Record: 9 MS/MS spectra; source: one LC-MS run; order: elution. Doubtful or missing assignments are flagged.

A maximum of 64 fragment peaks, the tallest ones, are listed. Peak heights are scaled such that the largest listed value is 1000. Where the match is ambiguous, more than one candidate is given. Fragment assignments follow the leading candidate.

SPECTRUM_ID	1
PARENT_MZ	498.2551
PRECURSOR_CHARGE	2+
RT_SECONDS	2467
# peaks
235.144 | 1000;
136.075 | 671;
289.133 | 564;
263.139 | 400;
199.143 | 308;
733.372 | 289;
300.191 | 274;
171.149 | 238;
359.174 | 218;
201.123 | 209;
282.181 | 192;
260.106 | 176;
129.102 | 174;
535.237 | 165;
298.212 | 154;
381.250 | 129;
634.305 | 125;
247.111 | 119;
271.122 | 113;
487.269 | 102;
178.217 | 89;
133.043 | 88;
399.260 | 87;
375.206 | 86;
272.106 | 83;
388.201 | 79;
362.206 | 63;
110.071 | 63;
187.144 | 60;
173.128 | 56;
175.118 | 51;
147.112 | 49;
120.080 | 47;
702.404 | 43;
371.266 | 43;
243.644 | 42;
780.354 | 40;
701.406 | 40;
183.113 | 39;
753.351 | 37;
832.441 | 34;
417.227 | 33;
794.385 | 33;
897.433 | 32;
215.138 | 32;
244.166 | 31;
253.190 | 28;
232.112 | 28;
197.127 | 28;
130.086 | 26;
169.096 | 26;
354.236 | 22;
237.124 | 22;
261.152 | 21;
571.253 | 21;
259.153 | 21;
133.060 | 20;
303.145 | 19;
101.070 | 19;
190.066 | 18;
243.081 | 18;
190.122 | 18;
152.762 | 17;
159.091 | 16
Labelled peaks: y2 (247.111) | y3 (375.206) | y4 (535.237) | y5 (634.305) | y6 (733.372) | y7 (832.441) | b2 (263.139) | b3 (362.206) | a2 (235.144) | internal VVV (298.212) | internal VVC(cam) (359.174) | internal VC(cam)K (388.201) | internal VVC(cam)K (487.269) | immonium C(cam) (133.043) | immonium Y (136.075)
Best match: YVVVC(cam)KPM
Match confidence: 0.99
Modifications: carbamidomethylation on C5

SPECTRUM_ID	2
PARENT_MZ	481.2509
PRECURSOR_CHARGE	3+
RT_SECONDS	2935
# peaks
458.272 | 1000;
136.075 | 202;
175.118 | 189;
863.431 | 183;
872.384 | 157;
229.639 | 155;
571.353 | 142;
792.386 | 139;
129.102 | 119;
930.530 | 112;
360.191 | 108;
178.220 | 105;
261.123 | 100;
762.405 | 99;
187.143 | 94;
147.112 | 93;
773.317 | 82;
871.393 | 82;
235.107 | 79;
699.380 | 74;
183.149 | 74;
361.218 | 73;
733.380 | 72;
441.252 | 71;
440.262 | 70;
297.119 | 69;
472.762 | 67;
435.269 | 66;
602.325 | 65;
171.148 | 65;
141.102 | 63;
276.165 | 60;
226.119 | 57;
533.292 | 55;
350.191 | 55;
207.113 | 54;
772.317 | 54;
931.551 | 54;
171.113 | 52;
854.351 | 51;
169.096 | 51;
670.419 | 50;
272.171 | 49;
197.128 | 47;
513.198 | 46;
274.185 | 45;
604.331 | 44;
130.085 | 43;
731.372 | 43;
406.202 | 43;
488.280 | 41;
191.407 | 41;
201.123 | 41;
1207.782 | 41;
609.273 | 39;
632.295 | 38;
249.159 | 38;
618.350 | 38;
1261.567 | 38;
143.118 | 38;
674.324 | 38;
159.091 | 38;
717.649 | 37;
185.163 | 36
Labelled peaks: y1 (175.118) | y2 (274.185) | y3 (361.218) | y4 (458.272) | y4^2+ (229.639) | y5 (571.353) | y6 (670.419) | y8 (930.530) | b6 (609.273) | b7 (772.317) | b8 (871.393) | y4-18 (440.262) | y4-17 (441.252) | b8-17 (854.351) | internal PY (261.123) | internal PYV (360.191) | immonium Y (136.075)
Best match: D(-h2o)DNGKPYVLPSVR
Match confidence: 0.45
Runners-up: DD(-h2o)NGKPYVLPSVR (0.45)
Same sequence; the site is what is uncertain.

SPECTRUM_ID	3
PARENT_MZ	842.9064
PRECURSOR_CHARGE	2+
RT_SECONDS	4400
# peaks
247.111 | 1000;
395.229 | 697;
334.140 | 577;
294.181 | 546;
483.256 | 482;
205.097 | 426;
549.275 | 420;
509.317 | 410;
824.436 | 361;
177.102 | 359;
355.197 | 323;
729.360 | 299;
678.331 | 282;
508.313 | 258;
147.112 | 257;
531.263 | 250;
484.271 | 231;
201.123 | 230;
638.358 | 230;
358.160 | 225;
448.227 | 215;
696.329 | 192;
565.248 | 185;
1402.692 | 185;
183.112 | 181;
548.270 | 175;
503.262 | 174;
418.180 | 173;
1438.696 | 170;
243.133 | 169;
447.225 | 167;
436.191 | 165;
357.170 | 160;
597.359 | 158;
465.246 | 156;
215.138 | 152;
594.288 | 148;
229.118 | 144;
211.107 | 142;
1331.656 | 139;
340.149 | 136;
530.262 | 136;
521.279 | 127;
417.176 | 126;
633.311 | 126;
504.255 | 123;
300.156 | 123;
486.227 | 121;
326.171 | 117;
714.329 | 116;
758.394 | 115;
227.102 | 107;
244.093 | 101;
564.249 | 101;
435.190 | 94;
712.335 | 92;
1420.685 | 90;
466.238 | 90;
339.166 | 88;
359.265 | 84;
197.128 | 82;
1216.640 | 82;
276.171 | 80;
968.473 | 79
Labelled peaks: y2 (247.111) | y4 (503.262) | y6 (729.360) | b2 (229.118) | b3 (358.160) | b6 (714.329) | b12 (1438.696) | y6-17 (712.335) | b2-18 (211.107) | b3-18 (340.149) | b12-18 (1420.685) | a2 (201.123) | internal PEK (355.197) | internal PEKQ (483.256)
Best match: EVELNELEPEKQPM
Match confidence: 0.85
Modifications: none

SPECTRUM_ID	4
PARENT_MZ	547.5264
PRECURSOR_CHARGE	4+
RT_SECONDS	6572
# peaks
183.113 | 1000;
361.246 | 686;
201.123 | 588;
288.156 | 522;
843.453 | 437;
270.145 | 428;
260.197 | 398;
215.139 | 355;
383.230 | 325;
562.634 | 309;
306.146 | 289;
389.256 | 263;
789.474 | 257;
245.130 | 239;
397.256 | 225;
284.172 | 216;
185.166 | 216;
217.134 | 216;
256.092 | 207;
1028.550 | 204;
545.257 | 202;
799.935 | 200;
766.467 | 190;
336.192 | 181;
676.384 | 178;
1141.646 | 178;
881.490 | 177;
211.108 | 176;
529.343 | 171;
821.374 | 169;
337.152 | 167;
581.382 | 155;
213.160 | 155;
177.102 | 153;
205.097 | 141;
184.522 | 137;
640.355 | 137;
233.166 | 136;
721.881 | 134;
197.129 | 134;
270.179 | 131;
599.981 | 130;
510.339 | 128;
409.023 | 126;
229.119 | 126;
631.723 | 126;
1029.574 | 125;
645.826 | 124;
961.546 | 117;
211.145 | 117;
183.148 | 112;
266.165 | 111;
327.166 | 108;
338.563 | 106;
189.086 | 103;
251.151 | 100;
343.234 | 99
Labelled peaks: y2 (284.172) | y3 (397.256) | y4 (510.339) | y5 (581.382) | y7 (766.467) | y8 (881.490) | y9 (1028.550) | y10 (1141.646) | y14^2+ (843.453) | y14^3+ (562.634) | b2 (229.119) | b2-18 (211.108) | a2 (201.123) | internal PFYH (545.257)
Best match: EVGSEPFYHLFDGQALLHK
Match confidence: 0.99
Modifications: none

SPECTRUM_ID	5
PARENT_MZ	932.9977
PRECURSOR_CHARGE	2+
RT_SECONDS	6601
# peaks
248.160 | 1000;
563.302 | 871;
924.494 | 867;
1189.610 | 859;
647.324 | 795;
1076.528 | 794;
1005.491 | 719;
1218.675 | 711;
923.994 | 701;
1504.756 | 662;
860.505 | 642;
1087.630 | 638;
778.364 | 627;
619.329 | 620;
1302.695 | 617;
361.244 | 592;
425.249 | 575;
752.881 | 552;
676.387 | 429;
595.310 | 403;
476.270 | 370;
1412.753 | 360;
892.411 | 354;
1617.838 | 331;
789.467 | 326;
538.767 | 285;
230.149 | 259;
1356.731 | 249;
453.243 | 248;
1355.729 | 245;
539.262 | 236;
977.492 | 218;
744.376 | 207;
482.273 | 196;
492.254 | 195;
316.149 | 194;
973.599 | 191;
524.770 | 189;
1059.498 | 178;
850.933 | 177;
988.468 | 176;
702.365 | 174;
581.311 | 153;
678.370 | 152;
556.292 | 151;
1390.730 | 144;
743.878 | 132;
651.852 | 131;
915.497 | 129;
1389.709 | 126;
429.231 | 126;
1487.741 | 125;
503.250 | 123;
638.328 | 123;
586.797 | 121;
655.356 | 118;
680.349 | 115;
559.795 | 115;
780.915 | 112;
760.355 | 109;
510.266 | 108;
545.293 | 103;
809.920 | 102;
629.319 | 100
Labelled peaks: y2 (248.160) | y3 (361.244) | y4 (476.270) | y5 (563.302) | y6 (676.387) | y7 (789.467) | y8 (860.505) | y9 (973.599) | y10 (1087.630) | y11 (1218.675) | y12 (1355.729) | y12^2+ (678.370) | y13 (1412.753) | b5 (453.243) | b6 (510.266) | b7 (647.324) | b8 (778.364) | b9 (892.411) | b10 (1005.491) | b10^2+ (503.250) | b11 (1076.528) | b11^2+ (538.767) | b12 (1189.610) | b12^2+ (595.310) | b13 (1302.695) | b13^2+ (651.852) | b15 (1504.756) | b15^2+ (752.881) | b16 (1617.838) | y2-18 (230.149) | y5-18 (545.293) | b6-18 (492.254) | b7-18 (629.319) | b8-18 (760.355) | b10-17 (988.468) | b11-17 (1059.498) | b12-17^2+ (586.797) | b15-17 (1487.741) | b15-18^2+ (743.878) | a5 (425.249) | a6 (482.273) | a7 (619.329) | a10 (977.492) | p-18^2+ (923.994) | p-17^2+ (924.494) | internal LSD (316.149) | internal LLSD (429.231) | b15-18^2+ iso1 (744.376) | y12 iso1 (1356.731)
Best match: KN(-nh3)GGLGHMNIALLSDLTK
Match confidence: 0.70

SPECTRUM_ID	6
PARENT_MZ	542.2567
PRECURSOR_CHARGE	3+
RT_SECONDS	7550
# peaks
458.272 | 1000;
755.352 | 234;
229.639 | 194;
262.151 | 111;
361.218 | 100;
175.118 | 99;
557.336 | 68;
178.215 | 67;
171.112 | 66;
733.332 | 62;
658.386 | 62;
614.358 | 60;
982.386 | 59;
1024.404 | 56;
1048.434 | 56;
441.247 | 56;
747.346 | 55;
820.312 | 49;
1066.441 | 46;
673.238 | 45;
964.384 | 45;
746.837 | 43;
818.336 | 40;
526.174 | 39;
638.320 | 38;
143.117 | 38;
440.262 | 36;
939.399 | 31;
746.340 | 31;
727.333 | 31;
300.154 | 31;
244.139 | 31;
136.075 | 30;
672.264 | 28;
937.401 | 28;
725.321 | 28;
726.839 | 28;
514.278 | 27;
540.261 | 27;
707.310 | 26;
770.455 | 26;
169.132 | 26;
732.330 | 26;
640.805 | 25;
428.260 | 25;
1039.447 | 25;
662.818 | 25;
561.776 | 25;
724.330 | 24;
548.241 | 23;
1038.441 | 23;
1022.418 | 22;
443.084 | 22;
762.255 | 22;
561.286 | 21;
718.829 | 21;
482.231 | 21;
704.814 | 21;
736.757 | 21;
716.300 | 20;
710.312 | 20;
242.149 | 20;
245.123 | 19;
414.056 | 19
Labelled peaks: y1 (175.118) | y2 (262.151) | y3 (361.218) | y4 (458.272) | y4^2+ (229.639) | y5 (557.336) | y6 (658.386) | b2 (171.112) | b3 (300.154) | b5 (526.174) | b6 (673.238) | b7 (820.312) | y2-18 (244.139) | y2-17 (245.123) | y4-18 (440.262) | y4-17 (441.247) | y12-18^2+ (718.829) | a2 (143.117)
Best match: IGESDFFFTVPVSR with an aluminium ion in place of three protons (+23.958 Da); the site is not settled
Match confidence: 0.90

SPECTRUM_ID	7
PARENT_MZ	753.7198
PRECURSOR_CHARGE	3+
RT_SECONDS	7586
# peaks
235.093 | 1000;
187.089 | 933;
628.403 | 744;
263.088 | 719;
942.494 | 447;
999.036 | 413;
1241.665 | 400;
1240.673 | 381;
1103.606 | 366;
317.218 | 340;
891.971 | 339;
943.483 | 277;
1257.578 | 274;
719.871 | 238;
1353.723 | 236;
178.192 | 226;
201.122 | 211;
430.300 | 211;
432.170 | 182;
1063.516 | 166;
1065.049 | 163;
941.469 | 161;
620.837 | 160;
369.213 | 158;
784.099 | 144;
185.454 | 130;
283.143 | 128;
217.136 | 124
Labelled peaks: y3 (317.218) | y4 (430.300) | y6 (628.403) | y10 (1103.606) | y11 (1240.673) | y11^2+ (620.837) | y16^2+ (891.971) | y17^2+ (942.494) | y18^2+ (999.036) | b2 (263.088) | a2 (235.093) | internal AVPT (369.213) | internal TSQD (432.170)
Best match: MMITSQDVLHSW(diox)AVPTLGLK
Match confidence: 0.35

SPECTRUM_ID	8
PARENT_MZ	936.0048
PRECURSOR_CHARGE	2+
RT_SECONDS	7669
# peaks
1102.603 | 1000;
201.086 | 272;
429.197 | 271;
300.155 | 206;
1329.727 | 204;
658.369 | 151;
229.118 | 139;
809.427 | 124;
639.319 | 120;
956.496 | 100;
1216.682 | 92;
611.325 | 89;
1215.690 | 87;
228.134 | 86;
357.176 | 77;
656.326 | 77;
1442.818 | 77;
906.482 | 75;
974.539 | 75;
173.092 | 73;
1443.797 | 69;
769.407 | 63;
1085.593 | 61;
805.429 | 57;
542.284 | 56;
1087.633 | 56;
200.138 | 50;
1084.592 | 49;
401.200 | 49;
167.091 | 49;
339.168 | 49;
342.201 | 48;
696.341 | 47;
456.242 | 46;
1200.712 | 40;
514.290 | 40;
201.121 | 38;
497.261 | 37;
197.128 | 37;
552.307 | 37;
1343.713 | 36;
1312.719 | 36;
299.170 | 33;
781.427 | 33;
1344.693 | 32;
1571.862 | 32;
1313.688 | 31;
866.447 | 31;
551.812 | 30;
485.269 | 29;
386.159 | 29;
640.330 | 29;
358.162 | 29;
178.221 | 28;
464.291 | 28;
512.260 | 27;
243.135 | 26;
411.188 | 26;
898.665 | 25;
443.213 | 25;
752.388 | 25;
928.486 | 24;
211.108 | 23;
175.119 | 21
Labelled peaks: y4 (464.291) | y5 (658.369) | y6 (805.429) | y7 (906.482) | y9 (1102.603) | y9^2+ (551.812) | y10 (1215.690) | y11 (1329.727) | y12 (1442.818) | y13 (1571.862) | b2 (201.086) | b3 (300.155) | b4 (429.197) | b5 (542.284) | b6 (656.326) | b7 (769.407) | b8 (866.447) | y9-18 (1084.592) | y9-17 (1085.593) | y11-17 (1312.719) | b4-18 (411.188) | b7-17 (752.388) | a2 (173.092) | a4 (401.200) | a5 (514.290) | internal PV (197.128) | internal IN-28 (200.138) | internal VT (201.121) | internal EV-18 (211.108) | internal IN (228.134) | internal EV (229.118) | internal EI (243.135) | internal EIN-18 (339.168) | internal VEI (342.201) | internal EIN (357.176) | internal EVE (358.162) | internal VEIN (456.242) | internal FH(cam)GL (512.260) | internal PVTFH(cam)G (696.341)
Best match: AEVEINIPVTFH(cam)GLFK
Match confidence: 0.75

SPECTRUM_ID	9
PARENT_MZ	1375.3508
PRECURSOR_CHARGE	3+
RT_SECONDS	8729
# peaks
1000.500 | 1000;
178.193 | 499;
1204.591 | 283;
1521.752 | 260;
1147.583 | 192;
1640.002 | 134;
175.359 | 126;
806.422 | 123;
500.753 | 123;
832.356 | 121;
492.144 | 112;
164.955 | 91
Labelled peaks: y9 (1000.500) | y9^2+ (500.753) | y11 (1204.591) | y14 (1521.752)
Best match: FVNEAVM(ox)C(cam)LQEGILATPAEGDIGAVFGLGFPPC(cam)LGGPFR isolated at M+1
Match confidence: 0.50

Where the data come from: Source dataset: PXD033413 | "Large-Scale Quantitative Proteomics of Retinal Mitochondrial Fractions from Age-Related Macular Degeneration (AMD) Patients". Material from Homo sapiens was analysed. Recorded for this sample: material: retinal pigment epithelium, organelle-enriched fraction; clinical group: early AMD (Minnesota Grading System stage 2). The peptides come from proteins digested with trypsin. The mass spectrometer used for acquisition was Orbitrap Fusion Lumos.